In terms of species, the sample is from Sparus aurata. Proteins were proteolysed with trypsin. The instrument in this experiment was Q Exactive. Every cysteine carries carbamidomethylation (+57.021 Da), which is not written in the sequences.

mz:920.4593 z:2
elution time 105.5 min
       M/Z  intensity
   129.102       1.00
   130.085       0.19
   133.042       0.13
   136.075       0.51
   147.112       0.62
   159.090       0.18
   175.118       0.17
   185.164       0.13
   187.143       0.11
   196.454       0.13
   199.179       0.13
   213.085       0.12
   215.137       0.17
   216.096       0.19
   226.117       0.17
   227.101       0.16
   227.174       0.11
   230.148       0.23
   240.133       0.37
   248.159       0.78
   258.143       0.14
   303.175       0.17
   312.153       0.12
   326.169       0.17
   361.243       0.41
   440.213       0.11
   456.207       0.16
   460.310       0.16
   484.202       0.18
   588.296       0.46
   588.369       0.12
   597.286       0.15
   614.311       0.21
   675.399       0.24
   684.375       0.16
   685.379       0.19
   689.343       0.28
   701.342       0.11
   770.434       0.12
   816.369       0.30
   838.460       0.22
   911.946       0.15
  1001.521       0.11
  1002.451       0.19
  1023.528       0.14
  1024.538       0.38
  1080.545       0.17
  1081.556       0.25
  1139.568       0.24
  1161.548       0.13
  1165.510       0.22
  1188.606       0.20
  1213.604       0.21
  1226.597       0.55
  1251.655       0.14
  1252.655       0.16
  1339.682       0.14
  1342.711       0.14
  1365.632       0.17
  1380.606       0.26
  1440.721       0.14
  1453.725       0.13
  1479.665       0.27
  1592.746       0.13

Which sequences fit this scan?
KEENLSDWYSQVITK, probability 99%

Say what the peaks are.
y(1)-H2O (129.102); y(1)-NH3 (130.085); immonium Y (136.075); y(1) (147.112); immonium W (159.090); internal-SQ (216.096); a(2) (230.148); b(2)-H2O (240.133); y(2) (248.159); b(2) (258.143); y(3) (361.243); y(4) (460.310); b(4)-NH3 (484.202); y(5) (588.369); b(5)-NH3 (597.286); b(5) (614.311); y(6) (675.399); b(6) (701.342); b(7) (816.369); y(7) (838.460); p-NH3++ (911.946); b(8) (1002.451); y(8) (1024.538); y(9) (1139.568); b(9) (1165.510); y(10) (1226.597); y(11) (1339.682); b(11) (1380.606); y(12) (1453.725); b(12) (1479.665); b(13) (1592.746)
Likely interfering peptide: LTDFGFCAQITPEQSK/2 at m/z 921.44, with b(2) (215.137); y(5) (588.296); y(6) (689.343); y(9) (1001.521); y(10) (1161.548); y(12) (1365.632)